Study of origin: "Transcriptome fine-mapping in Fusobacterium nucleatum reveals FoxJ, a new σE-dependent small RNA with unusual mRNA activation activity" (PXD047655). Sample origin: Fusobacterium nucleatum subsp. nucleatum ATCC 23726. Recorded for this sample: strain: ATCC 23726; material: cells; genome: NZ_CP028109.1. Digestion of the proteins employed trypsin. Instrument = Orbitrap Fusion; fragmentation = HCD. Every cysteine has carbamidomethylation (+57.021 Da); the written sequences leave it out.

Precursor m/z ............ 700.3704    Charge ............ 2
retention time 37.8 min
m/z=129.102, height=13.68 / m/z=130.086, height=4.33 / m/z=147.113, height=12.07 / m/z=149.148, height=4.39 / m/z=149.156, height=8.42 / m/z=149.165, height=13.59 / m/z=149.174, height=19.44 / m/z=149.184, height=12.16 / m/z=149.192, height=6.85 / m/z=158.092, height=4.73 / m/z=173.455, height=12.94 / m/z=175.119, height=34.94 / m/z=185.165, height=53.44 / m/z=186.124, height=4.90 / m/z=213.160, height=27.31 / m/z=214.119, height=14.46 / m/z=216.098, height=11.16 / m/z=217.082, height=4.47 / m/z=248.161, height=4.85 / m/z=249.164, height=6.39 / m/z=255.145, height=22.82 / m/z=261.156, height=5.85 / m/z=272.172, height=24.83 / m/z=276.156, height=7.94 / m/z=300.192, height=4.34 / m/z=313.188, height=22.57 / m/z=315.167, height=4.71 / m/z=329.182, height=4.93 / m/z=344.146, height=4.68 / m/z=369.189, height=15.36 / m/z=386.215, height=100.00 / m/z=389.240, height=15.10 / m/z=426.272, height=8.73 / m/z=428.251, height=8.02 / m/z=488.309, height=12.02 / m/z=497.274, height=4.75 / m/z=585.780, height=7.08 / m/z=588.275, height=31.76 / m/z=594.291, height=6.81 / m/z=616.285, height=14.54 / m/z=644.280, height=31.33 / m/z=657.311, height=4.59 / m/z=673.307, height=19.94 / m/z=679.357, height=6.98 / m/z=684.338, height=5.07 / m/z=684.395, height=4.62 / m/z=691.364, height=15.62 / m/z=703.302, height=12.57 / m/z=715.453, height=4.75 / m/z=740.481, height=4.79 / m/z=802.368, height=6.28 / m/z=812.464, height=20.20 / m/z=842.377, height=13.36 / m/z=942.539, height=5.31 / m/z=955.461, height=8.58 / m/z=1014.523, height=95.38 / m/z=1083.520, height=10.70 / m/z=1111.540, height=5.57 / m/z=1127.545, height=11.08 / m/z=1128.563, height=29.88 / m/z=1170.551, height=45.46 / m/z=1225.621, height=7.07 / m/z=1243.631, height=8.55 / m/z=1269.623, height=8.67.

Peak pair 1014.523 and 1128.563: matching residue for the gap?
They sit 114.040 apart, and that matches asparagine (N) (residue mass 114.043).

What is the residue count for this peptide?
Residue count: 13.

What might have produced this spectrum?
  IVSGAIRDSDNPR - 99%

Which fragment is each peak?
y1 at 175.119, y2 at 272.172, y3 at 386.215, y5 at 588.275, y6 at 703.302, y11²⁺ at 594.291, b2 at 213.160, b3 at 300.192, b5 at 428.251, b8 at 812.464, b10 at 1014.523, b11 at 1128.563, b12 at 1225.621, y1-NH3 at 158.092, y2-NH3 at 255.145, y3-NH3 at 369.189, y7-NH3 at 842.377, y8-NH3 at 955.461, y10-NH3 at 1083.520, y11-NH3 at 1170.551, y11-NH3²⁺ at 585.780, y12-NH3 at 1269.623, b11-NH3 at 1111.540, a2 at 185.165, precursor-H2O²⁺ at 691.364, int. SGA at 216.098, int. VSGA at 315.167, int. SGAI at 329.182

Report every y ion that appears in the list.
y1, y2, y3, y5, y6 and y11.

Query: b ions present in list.
b2, b3, b5, b8, b10, b11 and b12.